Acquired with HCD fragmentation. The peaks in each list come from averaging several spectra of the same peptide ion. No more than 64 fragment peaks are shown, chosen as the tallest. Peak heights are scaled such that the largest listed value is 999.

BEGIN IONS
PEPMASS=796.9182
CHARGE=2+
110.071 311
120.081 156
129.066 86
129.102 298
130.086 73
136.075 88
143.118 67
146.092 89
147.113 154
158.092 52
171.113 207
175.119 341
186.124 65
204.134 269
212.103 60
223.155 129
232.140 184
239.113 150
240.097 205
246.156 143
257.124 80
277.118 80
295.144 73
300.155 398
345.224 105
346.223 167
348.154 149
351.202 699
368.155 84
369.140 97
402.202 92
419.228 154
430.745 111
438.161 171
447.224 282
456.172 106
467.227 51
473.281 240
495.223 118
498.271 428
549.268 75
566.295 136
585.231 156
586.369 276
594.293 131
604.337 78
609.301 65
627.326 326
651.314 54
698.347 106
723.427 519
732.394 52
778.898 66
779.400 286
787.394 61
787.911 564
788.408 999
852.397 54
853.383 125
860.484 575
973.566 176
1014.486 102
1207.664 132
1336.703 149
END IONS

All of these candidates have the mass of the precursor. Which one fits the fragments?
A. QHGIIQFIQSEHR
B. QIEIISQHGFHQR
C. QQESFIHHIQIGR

QQESFIHHIQIGR, listed as C.

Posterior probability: 99%
Marked peaks:
  110.071 immonium H
  120.081 immonium F
  143.118 internal IG-CO
  158.092 y1-NH3
  171.113 internal IG
  175.119 y1
  232.140 y2
  239.113 b2-H2O
  240.097 b2-NH3
  257.124 b2
  345.224 y3
  368.155 b3-H2O
  369.140 b3-NH3
  430.745 y7²⁺
  456.172 b4-NH3
  473.281 y4
  586.369 y5
  604.337 y10²⁺
  723.427 y6
  787.911 p-H2O²⁺
  788.408 p-NH3²⁺
  852.397 b7-H2O
  853.383 b7-NH3
  860.484 y7
  973.566 y8
  1207.664 y10
  1336.703 y11